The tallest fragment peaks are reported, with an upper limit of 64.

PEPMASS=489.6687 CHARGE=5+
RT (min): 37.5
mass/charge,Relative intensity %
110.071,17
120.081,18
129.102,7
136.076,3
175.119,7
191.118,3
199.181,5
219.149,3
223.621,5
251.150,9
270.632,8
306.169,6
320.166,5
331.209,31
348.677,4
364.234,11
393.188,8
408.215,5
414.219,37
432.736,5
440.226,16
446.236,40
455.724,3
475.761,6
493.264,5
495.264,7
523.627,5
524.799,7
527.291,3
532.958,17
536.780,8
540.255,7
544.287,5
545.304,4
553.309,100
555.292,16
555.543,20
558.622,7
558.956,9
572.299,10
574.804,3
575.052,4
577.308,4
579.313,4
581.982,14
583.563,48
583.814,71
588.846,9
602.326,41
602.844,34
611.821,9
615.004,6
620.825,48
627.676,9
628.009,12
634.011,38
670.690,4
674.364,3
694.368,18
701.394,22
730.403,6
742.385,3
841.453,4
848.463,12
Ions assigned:
110.071: immonium H
120.081: immonium F
175.119: y1
199.181: a2
223.621: y4(2+)
251.150: internal-LH
331.209: y3
364.234: b3
393.188: internal-PASH
414.219: y12(3+)
432.736: b8(2+)
446.236: y4
493.264: y9(2+)
524.799: b10(2+)
527.291: y5-H2O
532.958: b16(3+)
536.780: y10(2+)
540.255: internal-PASHF
545.304: y5
553.309: b11(2+)
572.299: y11(2+)
581.982: b17(3+)
602.326: y6
602.844: b12(2+)
611.821: y12-H2O(2+)
615.004: b18(3+)
620.825: y12(2+)
627.676: y19(3+)
628.009: y19(3+) M+1
634.011: b19(3+)
670.690: y20(3+)
694.368: y21(3+)
701.394: y7
730.403: b15(2+)
848.463: y8
Suggested sequence: LLHAEGSRLAGVPASHFVGVDGVR - high
PTMs: none
Precursor mass error: -0.5 ppm
Cleavages seen: 17 of 23
Precursor neutral mass: 2443.307 Da
Order taken from the database: L1-H3, G6-R8, L9-A10, G22-V23

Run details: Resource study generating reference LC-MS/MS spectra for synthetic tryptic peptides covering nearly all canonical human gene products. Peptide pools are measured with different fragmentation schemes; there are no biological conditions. Fragmentation used: HCD. The sample consists of synthetic peptides.